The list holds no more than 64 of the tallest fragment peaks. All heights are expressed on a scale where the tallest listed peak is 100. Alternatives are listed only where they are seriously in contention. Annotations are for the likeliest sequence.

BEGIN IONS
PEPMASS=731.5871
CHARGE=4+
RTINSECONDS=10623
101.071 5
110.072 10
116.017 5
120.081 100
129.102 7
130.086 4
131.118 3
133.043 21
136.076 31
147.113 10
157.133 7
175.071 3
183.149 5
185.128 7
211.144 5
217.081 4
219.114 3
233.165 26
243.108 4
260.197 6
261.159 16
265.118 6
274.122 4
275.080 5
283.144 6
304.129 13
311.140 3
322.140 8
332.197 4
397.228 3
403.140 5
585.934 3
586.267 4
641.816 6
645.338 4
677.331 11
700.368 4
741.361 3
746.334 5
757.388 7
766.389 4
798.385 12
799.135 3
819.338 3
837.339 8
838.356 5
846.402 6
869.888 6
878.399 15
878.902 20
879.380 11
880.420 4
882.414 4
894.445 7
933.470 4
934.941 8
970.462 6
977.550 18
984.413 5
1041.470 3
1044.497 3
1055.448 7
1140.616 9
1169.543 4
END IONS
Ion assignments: 147.113 [y1 +K], 260.197 [y2 +L], 700.368 [y6], 757.388 [y7 +G], 894.445 [y8 +H], 1169.543 [y10 +QM(ox)], 641.816 [y11^2 +L], 677.331 [y12^2 +A], 741.361 [y13^2 +Q], 798.385 [y14^2 +N], 878.399 [y15^2 +C(cam)], 585.934 [y15^3], 934.941 [y16^2 +I], 970.462 [y17^2 +A], 261.159 [b2 +LF], 332.197 [b3 +A], 837.339 [b7], 984.413 [b8 +F], 1055.448 [b9 +A], 129.102 [y1-H2O], 130.086 [y1-NH3], 645.338 [y12-CH4SO^2], 766.389 [y14-CH4SO^2], 846.402 [y15-CH4SO^2], 869.888 [y15-NH3^2], 819.338 [b7-H2O], 233.165 [a2], 157.133 [AI-CO internal], 185.128 [AI internal], 217.081 [TD internal], 219.114 [FA internal], 243.108 [NQ internal], 274.122 [IC(cam) internal], 275.080 [C(cam)N internal], 403.140 [C(cam)NQ internal], 101.071 [Q immonium], 110.072 [H immonium], 120.081 [F immonium], 133.043 [C(cam) immonium], 136.076 [Y immonium], 586.267 [y15^3+i], 878.902 [y15^2+i]
Match: LFATDEC(cam)FAIC(cam)NQALQM(ox)HGGYGYLK, confident
Formula: C129H191N33O39S3
Calculated monoisotopic mass: 2922.3139 Da
Bonds covered: 16 of 24
Protein match: Isobutyryl-CoA dehydrogenase, mitochondrial (ACAD8, Q9UKU7)
Measured neutral mass: 2922.319 Da
Order not shown by the fragments: L1-F2, T4-C7, Q16-M17, G20-Y23

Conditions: Species sampled: Homo sapiens. Sample conditions: material: prostate tissue (FFPE); method: Super-SILAC spike-in, Q Exactive; extract: whole cell protein extract, FASP, SAX fractionated. Proteins were cut into peptides with trypsin. Fragmentation technique: HCD.